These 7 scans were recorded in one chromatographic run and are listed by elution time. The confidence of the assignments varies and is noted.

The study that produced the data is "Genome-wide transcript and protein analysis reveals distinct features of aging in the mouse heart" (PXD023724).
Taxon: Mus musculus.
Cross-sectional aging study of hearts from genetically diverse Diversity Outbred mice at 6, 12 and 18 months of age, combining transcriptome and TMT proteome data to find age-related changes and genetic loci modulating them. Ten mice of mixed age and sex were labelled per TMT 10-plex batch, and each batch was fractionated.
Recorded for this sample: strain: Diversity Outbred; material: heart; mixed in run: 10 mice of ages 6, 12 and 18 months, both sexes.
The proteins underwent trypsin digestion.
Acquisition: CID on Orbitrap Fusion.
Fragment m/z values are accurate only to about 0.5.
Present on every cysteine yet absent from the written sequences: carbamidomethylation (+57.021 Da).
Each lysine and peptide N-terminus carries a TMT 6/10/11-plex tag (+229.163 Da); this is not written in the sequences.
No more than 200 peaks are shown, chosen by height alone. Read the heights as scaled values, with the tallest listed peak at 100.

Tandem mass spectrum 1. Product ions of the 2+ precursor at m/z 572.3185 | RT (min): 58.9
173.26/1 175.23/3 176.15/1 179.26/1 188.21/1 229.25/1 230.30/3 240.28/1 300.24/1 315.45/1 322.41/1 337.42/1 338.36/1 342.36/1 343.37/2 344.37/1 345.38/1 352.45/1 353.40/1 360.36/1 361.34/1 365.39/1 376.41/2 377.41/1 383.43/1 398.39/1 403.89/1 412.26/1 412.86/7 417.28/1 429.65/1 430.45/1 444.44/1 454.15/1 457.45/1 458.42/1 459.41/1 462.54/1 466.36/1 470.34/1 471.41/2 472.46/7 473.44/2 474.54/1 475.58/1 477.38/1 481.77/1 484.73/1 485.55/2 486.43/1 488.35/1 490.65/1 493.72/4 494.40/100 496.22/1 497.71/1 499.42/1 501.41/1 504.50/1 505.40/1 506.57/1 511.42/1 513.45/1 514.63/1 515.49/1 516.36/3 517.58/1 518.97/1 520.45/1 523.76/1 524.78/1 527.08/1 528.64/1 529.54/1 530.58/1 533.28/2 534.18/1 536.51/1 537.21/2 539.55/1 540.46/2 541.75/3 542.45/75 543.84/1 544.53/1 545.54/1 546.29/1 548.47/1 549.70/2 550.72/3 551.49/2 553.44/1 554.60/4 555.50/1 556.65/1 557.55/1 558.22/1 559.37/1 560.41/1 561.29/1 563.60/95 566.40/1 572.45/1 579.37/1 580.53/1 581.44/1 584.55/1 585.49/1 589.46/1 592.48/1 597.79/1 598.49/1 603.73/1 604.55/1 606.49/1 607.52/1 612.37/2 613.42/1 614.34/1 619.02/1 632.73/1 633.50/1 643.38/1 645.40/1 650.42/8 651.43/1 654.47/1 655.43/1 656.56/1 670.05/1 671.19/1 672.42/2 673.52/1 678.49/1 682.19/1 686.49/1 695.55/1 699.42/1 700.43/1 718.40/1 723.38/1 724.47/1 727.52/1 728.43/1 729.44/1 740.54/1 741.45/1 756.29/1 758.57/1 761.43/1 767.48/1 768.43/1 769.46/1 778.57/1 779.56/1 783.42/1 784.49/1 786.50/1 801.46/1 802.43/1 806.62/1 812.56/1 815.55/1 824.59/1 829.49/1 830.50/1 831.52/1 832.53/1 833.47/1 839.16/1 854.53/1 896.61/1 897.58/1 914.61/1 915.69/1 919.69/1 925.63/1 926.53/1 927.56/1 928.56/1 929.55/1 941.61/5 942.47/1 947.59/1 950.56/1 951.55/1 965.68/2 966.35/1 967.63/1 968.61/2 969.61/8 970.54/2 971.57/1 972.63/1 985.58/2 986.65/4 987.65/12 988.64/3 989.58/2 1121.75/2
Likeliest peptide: LELAQYR with a sodium ion in place of a proton (+21.982 Da) (unlocalised)
Estimated probability: 90%
Annotated peaks: y1 175.23, y5 650.42, b1 343.37, b2 494.40, b6 969.61, a6 941.61, p-H2O++ 563.60, y5 iso1 651.43, b6 iso1 970.54

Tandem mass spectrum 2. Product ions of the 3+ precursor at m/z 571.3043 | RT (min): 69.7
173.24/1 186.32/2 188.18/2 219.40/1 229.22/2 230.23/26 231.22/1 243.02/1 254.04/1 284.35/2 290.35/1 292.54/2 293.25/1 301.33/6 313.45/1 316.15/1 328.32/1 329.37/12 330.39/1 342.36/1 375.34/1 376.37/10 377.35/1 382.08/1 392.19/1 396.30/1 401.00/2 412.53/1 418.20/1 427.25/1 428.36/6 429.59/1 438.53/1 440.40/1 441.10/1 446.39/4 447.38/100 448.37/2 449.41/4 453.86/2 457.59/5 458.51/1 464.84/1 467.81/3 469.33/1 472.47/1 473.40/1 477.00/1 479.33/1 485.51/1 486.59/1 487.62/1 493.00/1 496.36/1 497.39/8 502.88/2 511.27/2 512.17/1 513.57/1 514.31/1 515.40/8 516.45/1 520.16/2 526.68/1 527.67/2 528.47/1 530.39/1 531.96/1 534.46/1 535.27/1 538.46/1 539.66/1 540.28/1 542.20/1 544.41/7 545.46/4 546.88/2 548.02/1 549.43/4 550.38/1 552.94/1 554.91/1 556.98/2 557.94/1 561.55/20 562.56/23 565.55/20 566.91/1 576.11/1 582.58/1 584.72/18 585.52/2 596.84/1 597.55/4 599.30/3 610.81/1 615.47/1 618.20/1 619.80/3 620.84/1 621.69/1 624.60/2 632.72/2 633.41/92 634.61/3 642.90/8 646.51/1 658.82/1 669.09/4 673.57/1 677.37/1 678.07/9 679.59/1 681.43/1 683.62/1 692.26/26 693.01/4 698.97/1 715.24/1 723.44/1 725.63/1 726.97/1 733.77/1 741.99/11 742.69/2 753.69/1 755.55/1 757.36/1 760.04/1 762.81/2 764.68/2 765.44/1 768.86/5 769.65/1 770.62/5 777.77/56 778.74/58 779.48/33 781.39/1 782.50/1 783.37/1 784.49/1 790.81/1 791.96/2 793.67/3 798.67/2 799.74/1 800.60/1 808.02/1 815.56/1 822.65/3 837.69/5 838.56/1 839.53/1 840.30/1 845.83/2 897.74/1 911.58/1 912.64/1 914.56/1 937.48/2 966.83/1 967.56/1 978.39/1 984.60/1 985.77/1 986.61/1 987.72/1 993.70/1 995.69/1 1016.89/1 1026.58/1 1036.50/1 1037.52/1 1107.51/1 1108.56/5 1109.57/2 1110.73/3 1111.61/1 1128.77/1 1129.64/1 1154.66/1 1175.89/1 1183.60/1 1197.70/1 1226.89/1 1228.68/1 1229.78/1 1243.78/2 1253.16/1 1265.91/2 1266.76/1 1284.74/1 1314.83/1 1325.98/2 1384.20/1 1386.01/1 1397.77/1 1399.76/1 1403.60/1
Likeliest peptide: VVSPWNSEDAK plus a sodium ion in place of a proton (+21.982 Da), site not determined
Estimated probability: 90%
Annotated peaks: y1 376.37, y2 447.38, y5++ 401.00, y8++ 599.30, y9++ 642.90, y10++ 692.26, b1 329.37, b2 428.36, b3 515.40, b9++ 633.41, b10++ 669.09, b3-H2O 497.39, b8-H2O 1110.73, a1 301.33, y1 iso1 377.35, y2 iso1 448.37, b3 iso1 516.45, b8-H2O iso1 1111.61

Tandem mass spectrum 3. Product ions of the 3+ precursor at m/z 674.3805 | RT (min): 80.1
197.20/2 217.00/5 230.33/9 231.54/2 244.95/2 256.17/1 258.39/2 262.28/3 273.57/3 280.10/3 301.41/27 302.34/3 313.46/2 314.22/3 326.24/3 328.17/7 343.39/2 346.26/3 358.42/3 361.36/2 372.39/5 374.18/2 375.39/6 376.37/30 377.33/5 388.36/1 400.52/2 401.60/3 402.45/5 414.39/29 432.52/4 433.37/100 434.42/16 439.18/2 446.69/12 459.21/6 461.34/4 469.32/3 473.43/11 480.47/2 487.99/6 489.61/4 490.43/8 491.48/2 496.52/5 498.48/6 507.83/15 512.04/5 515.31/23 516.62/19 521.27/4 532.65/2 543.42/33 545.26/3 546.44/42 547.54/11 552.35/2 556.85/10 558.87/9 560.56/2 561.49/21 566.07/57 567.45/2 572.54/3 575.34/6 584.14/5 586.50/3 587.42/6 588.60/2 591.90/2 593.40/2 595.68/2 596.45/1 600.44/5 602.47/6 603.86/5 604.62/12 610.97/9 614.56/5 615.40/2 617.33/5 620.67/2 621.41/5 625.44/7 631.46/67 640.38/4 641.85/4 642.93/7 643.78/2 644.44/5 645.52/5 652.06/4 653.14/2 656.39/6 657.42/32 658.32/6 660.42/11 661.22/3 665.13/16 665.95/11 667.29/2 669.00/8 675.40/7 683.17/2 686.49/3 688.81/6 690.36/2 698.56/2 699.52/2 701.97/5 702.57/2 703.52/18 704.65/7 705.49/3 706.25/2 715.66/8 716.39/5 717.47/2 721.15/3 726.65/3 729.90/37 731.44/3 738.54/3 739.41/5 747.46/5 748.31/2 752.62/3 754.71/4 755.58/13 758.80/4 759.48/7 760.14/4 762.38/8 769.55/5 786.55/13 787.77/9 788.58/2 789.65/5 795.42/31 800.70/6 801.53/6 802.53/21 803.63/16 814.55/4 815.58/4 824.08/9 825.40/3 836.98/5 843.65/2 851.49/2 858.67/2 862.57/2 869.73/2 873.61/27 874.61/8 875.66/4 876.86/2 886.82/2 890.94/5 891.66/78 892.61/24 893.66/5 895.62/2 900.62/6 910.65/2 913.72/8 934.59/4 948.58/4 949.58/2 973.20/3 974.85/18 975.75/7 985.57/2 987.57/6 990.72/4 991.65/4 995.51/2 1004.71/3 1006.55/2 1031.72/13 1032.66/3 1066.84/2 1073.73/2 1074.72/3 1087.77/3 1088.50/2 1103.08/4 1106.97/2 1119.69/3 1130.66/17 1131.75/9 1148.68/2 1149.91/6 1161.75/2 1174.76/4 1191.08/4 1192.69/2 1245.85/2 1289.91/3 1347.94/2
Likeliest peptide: AM(ox)GVVVATGVN(deam)TEIGK
Estimated probability: 90%
Annotated peaks: y1 376.37, y2 433.37, y3 546.44, y6 891.66, y7 990.72, y9 1148.68, b1 301.41, b5 703.52, b6 802.53, b7 873.61, b9 1031.72, b9++ 516.62, b10 1130.66, b10++ 566.07, b14++ 795.42, b10-H2O++ 556.85, b12-H2O++ 665.13, y1 iso1 377.33, y2 iso1 434.42, y3 iso1 547.54, b5 iso1 704.65, y6 iso1 892.61, b9 iso1 1032.66, b10 iso1 1131.75

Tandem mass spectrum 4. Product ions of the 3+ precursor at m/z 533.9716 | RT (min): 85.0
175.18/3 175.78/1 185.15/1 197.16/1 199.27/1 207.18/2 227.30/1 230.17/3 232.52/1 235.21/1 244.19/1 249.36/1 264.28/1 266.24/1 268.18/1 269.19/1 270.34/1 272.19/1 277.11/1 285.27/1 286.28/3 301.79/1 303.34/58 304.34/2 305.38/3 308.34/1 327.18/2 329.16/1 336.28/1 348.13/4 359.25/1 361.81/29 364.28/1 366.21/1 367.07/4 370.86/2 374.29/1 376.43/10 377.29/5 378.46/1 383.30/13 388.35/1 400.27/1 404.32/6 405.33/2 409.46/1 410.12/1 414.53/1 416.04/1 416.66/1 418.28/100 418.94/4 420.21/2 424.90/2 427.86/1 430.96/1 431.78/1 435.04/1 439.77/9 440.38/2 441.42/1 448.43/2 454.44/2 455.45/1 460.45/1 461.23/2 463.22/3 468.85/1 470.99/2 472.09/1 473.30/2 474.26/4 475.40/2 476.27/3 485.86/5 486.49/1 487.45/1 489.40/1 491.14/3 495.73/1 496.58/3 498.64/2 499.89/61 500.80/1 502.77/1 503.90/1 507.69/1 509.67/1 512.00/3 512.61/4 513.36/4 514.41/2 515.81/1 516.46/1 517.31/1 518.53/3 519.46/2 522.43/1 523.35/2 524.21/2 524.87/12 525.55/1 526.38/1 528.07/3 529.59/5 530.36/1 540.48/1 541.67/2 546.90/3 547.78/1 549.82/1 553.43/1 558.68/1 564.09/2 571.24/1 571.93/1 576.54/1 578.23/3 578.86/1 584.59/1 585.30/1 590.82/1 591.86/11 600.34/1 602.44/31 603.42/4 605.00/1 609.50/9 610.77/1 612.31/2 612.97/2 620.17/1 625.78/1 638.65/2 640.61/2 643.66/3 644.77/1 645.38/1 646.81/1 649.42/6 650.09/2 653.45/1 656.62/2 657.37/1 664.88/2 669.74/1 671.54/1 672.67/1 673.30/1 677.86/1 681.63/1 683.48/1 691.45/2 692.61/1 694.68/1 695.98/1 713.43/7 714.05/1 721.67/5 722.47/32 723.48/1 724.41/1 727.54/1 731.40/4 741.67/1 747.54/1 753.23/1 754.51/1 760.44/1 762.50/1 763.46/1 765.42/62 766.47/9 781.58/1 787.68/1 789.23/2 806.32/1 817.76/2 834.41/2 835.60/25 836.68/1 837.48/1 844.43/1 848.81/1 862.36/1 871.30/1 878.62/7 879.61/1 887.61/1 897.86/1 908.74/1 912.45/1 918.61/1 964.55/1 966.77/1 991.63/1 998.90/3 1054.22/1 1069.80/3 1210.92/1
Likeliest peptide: HLEIIYAIN(deam)QR
Estimated probability: 95%
Annotated peaks: y1 175.18, y2 303.34, y3 418.28, y5 602.44, y6 765.42, y6++ 383.30, y7 878.62, y7++ 439.77, y8++ 496.58, b3 609.50, b3++ 305.38, b4 722.47, b4++ 361.81, b5 835.60, b6++ 499.89, b7 1069.80, b8++ 591.86, b9++ 649.42, b10++ 713.43, y2-NH3 286.28, y4-H2O 513.36, y4-H2O iso1 514.41, y5 iso1 603.42, b4 iso1 723.48, y6 iso1 766.47, b5 iso1 836.68, y7 iso1 879.61

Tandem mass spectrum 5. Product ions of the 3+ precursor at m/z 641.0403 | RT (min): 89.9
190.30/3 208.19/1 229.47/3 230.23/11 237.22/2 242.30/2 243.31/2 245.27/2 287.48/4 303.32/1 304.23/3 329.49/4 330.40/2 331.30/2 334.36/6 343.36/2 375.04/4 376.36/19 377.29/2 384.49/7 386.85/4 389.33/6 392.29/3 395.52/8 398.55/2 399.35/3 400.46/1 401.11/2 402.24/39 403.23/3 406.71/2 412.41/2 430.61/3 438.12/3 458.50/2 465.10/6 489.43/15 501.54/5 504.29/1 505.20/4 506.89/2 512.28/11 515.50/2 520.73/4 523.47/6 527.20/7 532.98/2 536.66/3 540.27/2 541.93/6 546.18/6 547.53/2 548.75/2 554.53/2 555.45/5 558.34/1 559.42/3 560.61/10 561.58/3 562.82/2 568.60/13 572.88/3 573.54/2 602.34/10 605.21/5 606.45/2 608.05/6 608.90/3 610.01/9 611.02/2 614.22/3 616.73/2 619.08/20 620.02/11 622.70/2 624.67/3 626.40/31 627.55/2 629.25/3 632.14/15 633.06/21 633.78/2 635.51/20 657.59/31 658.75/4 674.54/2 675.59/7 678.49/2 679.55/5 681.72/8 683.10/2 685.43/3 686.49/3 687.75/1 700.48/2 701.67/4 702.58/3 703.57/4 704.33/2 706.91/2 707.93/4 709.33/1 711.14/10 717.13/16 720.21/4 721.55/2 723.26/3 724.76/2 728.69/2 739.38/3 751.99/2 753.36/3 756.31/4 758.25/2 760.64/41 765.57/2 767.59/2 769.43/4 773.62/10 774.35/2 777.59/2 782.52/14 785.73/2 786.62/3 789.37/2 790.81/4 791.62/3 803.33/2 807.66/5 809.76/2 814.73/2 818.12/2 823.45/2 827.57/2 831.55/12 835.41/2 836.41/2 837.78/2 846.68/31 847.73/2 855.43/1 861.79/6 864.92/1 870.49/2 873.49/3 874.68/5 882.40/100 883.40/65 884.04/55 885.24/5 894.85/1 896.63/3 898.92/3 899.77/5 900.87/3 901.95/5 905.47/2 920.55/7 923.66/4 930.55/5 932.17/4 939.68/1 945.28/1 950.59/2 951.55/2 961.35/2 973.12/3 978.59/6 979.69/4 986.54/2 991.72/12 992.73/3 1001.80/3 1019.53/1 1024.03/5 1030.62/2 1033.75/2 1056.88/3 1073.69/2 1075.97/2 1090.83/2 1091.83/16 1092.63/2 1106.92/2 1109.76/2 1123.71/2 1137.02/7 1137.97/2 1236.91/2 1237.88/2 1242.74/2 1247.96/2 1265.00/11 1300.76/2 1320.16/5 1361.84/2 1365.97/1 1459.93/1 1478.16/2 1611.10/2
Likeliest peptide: none found

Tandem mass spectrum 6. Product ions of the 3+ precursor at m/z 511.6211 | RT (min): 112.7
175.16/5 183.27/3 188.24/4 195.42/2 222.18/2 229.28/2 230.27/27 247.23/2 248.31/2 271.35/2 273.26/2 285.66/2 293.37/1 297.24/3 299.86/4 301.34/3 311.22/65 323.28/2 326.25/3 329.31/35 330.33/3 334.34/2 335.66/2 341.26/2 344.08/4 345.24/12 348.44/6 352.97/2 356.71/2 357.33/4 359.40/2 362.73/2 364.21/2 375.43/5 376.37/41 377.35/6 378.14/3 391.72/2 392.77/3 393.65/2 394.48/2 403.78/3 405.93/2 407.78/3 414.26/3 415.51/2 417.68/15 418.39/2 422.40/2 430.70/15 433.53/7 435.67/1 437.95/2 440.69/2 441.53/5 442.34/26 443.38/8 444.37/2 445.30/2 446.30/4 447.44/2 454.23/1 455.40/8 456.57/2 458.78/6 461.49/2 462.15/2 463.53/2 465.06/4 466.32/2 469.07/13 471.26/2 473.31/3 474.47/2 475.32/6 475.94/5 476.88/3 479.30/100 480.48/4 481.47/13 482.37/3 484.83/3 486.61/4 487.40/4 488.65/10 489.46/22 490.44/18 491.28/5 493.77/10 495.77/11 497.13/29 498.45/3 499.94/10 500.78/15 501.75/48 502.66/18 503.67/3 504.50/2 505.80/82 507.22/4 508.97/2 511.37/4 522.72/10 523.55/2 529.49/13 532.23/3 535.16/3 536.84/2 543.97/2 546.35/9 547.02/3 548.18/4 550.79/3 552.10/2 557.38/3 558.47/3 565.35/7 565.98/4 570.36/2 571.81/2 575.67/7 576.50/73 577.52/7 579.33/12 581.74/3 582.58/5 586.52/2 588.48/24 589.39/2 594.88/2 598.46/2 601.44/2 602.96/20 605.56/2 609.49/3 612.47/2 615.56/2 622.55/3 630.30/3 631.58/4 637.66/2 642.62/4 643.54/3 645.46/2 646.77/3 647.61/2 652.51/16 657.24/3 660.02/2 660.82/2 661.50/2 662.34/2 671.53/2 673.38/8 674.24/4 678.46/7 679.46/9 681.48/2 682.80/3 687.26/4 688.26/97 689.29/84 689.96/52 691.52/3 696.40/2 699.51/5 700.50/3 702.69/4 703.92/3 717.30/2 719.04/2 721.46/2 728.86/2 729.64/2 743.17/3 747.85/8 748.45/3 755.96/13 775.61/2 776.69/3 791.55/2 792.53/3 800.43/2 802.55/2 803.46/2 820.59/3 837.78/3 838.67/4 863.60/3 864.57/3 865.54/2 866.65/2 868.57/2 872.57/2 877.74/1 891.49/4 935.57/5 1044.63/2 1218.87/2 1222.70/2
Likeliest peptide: unidentified

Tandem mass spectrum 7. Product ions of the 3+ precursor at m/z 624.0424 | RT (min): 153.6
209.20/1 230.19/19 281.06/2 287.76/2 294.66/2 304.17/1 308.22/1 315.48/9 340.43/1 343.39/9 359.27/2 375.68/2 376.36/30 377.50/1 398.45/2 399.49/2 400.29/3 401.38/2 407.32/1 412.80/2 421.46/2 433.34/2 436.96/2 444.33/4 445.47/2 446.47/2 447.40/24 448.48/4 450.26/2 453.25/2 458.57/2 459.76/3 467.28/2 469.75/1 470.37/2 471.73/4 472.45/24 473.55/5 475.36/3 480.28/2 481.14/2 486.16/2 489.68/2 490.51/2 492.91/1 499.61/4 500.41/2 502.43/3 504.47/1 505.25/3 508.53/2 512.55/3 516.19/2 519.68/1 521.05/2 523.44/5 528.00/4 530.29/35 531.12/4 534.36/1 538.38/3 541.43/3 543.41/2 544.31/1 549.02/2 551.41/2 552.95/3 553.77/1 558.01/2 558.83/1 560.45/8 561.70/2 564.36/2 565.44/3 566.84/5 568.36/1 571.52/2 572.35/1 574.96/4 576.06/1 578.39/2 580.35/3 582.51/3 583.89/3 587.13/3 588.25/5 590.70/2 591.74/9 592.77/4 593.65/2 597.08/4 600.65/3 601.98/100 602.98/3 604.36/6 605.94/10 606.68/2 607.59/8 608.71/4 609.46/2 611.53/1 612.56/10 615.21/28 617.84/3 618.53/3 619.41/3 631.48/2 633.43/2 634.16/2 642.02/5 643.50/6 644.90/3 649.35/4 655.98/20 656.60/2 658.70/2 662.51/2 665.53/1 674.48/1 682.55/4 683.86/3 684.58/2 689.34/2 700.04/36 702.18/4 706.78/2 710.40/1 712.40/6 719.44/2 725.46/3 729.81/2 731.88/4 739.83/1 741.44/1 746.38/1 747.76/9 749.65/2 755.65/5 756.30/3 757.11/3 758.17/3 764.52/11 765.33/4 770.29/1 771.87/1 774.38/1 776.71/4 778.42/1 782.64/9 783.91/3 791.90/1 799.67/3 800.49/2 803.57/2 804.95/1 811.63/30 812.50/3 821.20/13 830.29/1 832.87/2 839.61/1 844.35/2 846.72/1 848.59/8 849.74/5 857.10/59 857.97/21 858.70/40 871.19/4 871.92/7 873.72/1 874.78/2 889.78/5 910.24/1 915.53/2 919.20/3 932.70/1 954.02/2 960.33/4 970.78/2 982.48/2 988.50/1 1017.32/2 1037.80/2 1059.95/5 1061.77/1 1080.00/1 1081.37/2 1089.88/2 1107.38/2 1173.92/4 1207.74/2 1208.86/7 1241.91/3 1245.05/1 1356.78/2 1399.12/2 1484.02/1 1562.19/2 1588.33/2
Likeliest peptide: unidentified